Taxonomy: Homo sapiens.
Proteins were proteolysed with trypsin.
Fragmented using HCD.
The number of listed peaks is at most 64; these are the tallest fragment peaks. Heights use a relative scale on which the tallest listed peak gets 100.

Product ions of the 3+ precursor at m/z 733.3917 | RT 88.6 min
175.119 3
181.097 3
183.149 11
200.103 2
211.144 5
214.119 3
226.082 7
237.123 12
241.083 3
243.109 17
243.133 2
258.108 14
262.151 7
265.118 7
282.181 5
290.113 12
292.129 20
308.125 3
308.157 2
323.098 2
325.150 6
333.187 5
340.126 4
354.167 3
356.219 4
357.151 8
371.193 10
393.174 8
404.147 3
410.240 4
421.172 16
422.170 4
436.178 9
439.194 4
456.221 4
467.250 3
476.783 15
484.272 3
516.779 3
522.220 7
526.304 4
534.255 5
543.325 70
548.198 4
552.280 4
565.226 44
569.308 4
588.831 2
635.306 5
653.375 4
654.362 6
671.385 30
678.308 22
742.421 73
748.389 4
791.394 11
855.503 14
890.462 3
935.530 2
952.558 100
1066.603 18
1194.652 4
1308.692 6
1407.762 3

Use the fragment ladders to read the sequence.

A precursor at m/z 733.3917 with charge 3+ means a neutral mass of 2197.153 Da.

y ions in order from the C-terminus, measured from water plus a proton (19.018):
y1 175.119: +156.101 = R
y2 262.151: +87.032 = S
y3 333.187: +71.036 = A
y5 543.325: +210.138 = a gap that may be L/I + P (this step gives no order)
y6 671.385: +128.060 = Q
y7 742.421: +71.036 = A
y8 855.503: +113.082 = L/I
y9 952.558: +97.055 = P
y10 1066.603: +114.045 = N
y11 1194.652: +128.049 = Q
y12 1308.692: +114.040 = N
y13 1407.762: +99.070 = V
Whole peptide (MH+) minus the last y ion: 790.40 = a gap, left open

b series, N-terminal residue first, counted from a proton (1.007):
b2 308.125: +307.118 = a gap that may be C(+57.02) + F (this step gives no order)
b3 436.178: +128.053 = Q
b4 565.226: +129.048 = E
b5 678.308: +113.082 = L/I
b6 791.394: +113.086 = L/I
b7 890.462: +99.068 = V

That gives <gap 307.118>QELLVNQNPLAQ<gap 210.138>ASR; these steps do not settle the rest. Read L as L or I.

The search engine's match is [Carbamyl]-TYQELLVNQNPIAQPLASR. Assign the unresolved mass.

- [Carbamyl]-TY: calculated 307.117, observed 307.118
- PL: calculated 210.137, observed 210.138
Calculated mass 2197.149 Da; observed 2197.153 Da.

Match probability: 99%
Annotation: y1+ at 175.12, int PI-CO at 183.15, int AQ at 200.10, int PI at 211.14, int VN at 214.12, int NQ at 243.11, int EL at 243.13, int QE at 258.11, y2+ at 262.15, int PIA at 282.18, b2-H2O+ at 290.11, int YQ at 292.13, b2+ at 308.13, y3+ at 333.19, int ELL at 356.22, int NQN at 357.15, int QEL at 371.19, int PIAQ at 410.24, int YQE at 421.17, b3+ at 436.18, int VNQN at 456.22, y9++ at 476.78, y5-NH3+ at 526.30, int YQEL at 534.26, y5+ at 543.33, b4-NH3+ at 548.20, b4+ at 565.23, y11-H2O++ at 588.83, y6-H2O+ at 653.38, y6-NH3+ at 654.36, y6+ at 671.39, b5+ at 678.31, y7+ at 742.42, b6+ at 791.39, y8+ at 855.50, b7+ at 890.46, y9-NH3+ at 935.53, y9+ at 952.56, y10+ at 1066.60, y11+ at 1194.65, y12+ at 1308.69, y13+ at 1407.76